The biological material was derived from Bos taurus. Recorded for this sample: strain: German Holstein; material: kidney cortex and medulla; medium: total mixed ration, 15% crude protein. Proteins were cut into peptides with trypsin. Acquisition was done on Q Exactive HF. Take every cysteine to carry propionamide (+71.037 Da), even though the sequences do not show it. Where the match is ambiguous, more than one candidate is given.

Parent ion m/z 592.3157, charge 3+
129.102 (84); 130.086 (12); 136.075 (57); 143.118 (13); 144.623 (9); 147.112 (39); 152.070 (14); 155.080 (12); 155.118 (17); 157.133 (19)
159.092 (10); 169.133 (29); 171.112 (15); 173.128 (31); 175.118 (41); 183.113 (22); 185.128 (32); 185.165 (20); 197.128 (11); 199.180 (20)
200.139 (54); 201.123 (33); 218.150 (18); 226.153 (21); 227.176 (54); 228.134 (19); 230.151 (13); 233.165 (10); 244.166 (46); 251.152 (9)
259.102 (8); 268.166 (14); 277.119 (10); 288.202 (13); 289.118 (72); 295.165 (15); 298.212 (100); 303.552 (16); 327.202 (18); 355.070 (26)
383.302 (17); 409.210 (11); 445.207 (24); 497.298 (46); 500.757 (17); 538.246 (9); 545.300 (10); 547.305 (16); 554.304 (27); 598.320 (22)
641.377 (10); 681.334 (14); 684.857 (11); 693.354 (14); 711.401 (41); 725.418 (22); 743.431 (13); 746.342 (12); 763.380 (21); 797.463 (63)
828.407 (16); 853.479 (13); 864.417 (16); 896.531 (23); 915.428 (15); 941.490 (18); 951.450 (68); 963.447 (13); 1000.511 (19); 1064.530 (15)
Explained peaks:
* 159.092 = imm(W)
* 175.118 = y1
* 288.202 = y2
* 545.300 = y4
* 598.320 = b6
* 711.401 = b7
* 746.342 = y5-NH3
* 864.417 = y6
* 951.450 = y7
* 1064.530 = y8
Likeliest peptide: SKDLPGIISTW[Dioxidation]QELR, highly likely
Molecular formula: C78H127N21O26 | Mass error: -0.5 ppm | Matched intensity: 14% | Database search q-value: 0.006 | Organism: Bos taurus | Order not fixed by the main ion series: S1-G6, T10-W11, Q12-E13